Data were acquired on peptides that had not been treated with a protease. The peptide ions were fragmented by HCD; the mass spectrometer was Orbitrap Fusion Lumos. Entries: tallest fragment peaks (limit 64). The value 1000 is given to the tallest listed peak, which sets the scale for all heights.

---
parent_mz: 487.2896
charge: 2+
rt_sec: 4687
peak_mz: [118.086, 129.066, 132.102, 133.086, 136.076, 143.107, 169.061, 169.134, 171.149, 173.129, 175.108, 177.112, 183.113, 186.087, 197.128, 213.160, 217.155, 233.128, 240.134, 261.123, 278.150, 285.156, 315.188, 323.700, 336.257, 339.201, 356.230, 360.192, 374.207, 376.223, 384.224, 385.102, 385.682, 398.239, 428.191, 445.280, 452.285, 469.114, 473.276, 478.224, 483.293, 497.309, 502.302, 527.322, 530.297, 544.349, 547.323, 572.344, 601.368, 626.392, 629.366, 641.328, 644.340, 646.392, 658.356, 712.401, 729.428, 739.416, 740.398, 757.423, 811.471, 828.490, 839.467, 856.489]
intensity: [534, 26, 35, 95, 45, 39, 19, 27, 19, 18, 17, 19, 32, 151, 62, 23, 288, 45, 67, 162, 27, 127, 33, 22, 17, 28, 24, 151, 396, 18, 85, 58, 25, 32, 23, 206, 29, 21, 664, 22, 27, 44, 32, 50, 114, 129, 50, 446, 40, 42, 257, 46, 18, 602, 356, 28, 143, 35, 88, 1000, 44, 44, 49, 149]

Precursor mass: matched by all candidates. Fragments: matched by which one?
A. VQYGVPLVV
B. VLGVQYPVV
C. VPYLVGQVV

C fits best.

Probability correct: 98%
Fragment matches: 757.423 (b7), 473.276 (b4), 118.086 (y1), 572.344 (b5), 374.207 (internal PYL), 658.356 (internal PYLVGQ), 217.155 (y2), 629.366 (b6), 445.280 (a4), 261.123 (internal PY), 186.087 (internal GQ), 360.192 (b3), 856.489 (b8), 729.428 (a7), 544.349 (a5), 285.156 (internal VGQ), 530.297 (internal PYLVG), 740.398 (b7-17), 384.224 (y4-18), 197.128 (b2), 839.467 (b8-17), 233.128 (internal PY-28), 136.076 (imm(Y)), 601.368 (a6), 739.416 (b7-18), 398.239 (internal LVGQ), 169.134 (a2), 213.160 (internal LV), 376.223 (internal YLV)